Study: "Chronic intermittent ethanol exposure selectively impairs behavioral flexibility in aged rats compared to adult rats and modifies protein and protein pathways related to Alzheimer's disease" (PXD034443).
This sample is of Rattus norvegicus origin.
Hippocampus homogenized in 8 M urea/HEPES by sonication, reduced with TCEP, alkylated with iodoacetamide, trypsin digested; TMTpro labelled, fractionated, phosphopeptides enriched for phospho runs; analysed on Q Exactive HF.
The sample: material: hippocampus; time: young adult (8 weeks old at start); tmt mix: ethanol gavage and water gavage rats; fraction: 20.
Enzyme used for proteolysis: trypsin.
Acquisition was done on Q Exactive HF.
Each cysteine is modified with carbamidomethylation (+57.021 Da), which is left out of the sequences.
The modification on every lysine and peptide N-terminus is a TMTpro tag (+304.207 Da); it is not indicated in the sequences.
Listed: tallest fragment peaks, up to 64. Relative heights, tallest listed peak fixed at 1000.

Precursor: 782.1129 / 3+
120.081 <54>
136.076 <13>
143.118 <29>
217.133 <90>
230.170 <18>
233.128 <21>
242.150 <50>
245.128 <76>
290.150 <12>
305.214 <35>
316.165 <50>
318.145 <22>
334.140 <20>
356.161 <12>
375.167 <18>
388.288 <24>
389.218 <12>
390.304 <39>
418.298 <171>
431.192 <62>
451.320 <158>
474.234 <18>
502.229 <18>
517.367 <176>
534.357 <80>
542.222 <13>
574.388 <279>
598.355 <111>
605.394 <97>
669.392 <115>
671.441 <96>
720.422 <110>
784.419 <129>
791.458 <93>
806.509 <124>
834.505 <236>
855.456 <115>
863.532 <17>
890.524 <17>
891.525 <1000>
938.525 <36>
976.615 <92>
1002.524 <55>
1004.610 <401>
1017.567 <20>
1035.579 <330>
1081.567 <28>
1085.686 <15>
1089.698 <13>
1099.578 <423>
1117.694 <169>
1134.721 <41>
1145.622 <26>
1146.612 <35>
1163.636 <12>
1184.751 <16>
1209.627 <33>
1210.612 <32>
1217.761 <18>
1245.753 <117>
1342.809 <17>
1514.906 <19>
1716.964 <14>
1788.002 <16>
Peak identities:
m/z 120.081: immonium F
m/z 136.076: immonium Y
m/z 217.133: int. PF-CO
m/z 242.150: int. LQ
m/z 245.128: int. PF
m/z 305.214: intact tag
m/z 316.165: int. PFA
m/z 318.145: int. GPY
m/z 334.140: int. FAD
m/z 375.167: int. GPYG
m/z 390.304: a1
m/z 418.298: b1
m/z 431.192: int. PFAD
m/z 451.320: y1
m/z 502.229: int. PFADA
m/z 517.367: b2
m/z 534.357: y2-CH4SO
m/z 574.388: b3
m/z 598.355: y2
m/z 605.394: y3-CH4SO
m/z 669.392: y3
m/z 671.441: b4
m/z 720.422: y4-CH4SO
m/z 784.419: y4
m/z 791.458: y5-CH4SO
m/z 806.509: a5
m/z 834.505: b5
m/z 855.456: y5
m/z 863.532: a6
m/z 891.525: b6
m/z 938.525: y6-CH4SO
m/z 976.615: a7
m/z 1002.524: y6
m/z 1004.610: b7
m/z 1035.579: y7-CH4SO
m/z 1081.567: y7-H2O
m/z 1089.698: a8
m/z 1099.578: y7
m/z 1117.694: b8
m/z 1163.636: y8-CH4SO
m/z 1209.627: y8-H2O
m/z 1210.612: y8-NH3
m/z 1217.761: a9
m/z 1245.753: b9
m/z 1342.809: b10
Hits:
1) IVGPYGILQPFADAM[Oxidation]K (prob. 0.99)
Chemical formula: C97[13C]14H176N20[15N]4O28S | Calculated mass: 2343.3158 Da | Mass error: +0.5 ppm | Matched intensity: 93% | Bond coverage: 15 of 15 | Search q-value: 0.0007 | Peptide ends: one end was not made by the enzyme | Order not fixed by the main ion series: none